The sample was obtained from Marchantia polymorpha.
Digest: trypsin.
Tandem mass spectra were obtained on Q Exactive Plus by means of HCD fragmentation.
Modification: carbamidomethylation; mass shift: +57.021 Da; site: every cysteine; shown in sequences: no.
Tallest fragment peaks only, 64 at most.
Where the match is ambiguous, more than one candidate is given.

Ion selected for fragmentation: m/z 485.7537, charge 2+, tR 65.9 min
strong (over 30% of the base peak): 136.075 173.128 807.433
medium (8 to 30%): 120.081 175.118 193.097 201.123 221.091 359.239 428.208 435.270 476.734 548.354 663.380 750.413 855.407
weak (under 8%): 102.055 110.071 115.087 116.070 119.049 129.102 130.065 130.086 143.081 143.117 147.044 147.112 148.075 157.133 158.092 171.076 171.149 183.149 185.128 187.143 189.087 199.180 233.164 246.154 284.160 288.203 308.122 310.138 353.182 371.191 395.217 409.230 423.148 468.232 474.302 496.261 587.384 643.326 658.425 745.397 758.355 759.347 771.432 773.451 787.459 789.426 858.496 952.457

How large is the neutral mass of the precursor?
969.493 Da, where the mass equals 2 times (m/z − 1.00728).

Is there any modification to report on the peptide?
Nope.

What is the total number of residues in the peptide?
Number of residues: 8.

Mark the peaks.
120.081 [immonium F], 136.075 [immonium Y], 158.092 [y(1)-NH3], 175.118 [y(1)], 193.097 [a(2)], 221.091 [b(2)], 288.203 [y(2)], 308.122 [b(3)], 395.217 [y(7)-H2O^2+], 423.148 [b(4)], 435.270 [y(3)], 548.354 [y(4)], 663.380 [y(5)], 750.413 [y(6)], 789.426 [y(7)-H2O], 807.433 [y(7)]

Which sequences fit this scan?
{"YGSDLFIR": "99%"}
Another precursor seems to contribute: SLSTIPPDFSPHR, 3+, precursor 485.25. Ions: 201.123 [b(2)], 409.230 [y(3)], 496.261 [y(4)], 643.326 [y(5)], 758.355 [y(6)], 855.407 [y(7)], 952.457 [y(8)]